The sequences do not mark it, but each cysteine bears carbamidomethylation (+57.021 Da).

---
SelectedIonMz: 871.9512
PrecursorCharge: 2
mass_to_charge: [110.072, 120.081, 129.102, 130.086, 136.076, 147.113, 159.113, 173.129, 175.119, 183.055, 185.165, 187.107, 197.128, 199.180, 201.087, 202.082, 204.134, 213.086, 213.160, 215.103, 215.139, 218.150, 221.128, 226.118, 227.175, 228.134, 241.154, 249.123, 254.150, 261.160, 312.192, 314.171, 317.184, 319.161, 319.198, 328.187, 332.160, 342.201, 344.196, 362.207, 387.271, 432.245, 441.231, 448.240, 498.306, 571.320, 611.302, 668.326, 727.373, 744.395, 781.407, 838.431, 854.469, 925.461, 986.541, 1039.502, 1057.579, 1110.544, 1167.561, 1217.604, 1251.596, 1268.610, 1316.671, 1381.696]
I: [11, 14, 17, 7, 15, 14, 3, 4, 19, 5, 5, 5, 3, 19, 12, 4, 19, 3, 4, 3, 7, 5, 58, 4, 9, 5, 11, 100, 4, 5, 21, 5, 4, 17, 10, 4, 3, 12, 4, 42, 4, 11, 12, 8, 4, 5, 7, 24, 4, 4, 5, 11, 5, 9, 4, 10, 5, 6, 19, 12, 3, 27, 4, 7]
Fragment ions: b2 (249.123), a2 (221.128), b3 (362.207), y13 (1268.610), y6 (668.326), y12 (1167.561), internal LI-CO (199.180), y1-H2O (129.102), imm. Y (136.076), imm. F (120.081), y1 (147.113), y8 (838.431), y10 (1039.502), y3 (319.198), y9 (925.461), internal LI (227.175), y4 (448.240), internal IT (215.139), y14 (1381.696), y5 (611.302), y1-NH3 (130.086), y11 (1110.544), y7 (781.407), y2 (218.150), internal GIG (228.134), internal FL (261.160), b3-H2O (344.196), internal NS (202.082), internal IT-H2O (197.128)
Peptide: TFLITGANSGIGYETAK, probability 99%
Mods: none; Chemical formula: C78H123N19O26; Calculated monoisotopic mass: 1741.8887 Da; Mass error: -0.5 ppm; Matched intensity: 65%; Cleavages seen: 15 of 16; Measured neutral mass: 1741.888 Da; Order not fixed by the main ion series: T1-F2

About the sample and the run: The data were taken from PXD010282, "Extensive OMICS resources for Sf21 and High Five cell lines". Organisms in this study: Spodoptera frugiperda and Trichoplusia ni. The sample: strain: Sf21; material: cells; extract: tryptic peptides, high pH reversed-phase prefractionated; method: MaxQuant Andromeda peak list, HCD FTMS. Enzymatic digestion was performed using trypsin. Fragment peaks have been charge-reduced to 1+ wherever their charge could be determined.